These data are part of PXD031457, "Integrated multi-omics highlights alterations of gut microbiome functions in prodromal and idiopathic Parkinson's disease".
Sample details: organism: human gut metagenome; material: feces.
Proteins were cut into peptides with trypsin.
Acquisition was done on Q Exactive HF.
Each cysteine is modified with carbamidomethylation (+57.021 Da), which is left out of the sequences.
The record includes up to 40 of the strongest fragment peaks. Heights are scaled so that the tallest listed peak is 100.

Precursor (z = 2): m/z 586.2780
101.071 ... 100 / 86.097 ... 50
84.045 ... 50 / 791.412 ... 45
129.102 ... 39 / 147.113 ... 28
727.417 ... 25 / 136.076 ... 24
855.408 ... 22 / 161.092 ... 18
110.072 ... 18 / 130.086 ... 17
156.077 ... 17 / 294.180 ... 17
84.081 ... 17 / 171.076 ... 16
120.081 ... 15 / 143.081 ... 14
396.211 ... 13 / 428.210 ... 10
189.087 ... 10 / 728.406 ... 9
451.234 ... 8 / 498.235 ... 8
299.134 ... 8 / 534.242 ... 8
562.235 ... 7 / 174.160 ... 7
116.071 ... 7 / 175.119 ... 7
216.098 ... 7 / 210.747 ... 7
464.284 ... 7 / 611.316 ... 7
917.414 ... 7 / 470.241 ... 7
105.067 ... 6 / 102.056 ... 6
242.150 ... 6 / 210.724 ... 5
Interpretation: TSQPM(+15.99)M(+15.99)GIFK (prob. 99%)
Calculated monoisotopic mass: 1170.5413 Da
Mass error: +0.1 ppm
Share of listed intensity explained: 71%
Backbone bonds with an ion: 6 of 9
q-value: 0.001
Order not fixed by the main ion series: T1-S2, P4-M5, G7-I8
Fragment annotation:
- imm. Q-NH3, 84.045
- imm. K-NH3, 84.081
- imm. L/I, 86.097
- imm. Q, 101.071
- imm. F, 120.081
- y1-H2O, 129.102
- y1-NH3, 130.086
- y1, 147.113
- a2, 161.092
- b2-H2O, 171.076
- b2, 189.087
- y2, 294.180
- b3-H2O, 299.134
- y7-CH4SO++, 396.211
- y7++, 428.210
- y4, 464.284
- int. PM(+15.99)M(+15.99)GI, 562.235
- y5, 611.316
- y7-CH4SO, 791.412
- y7, 855.408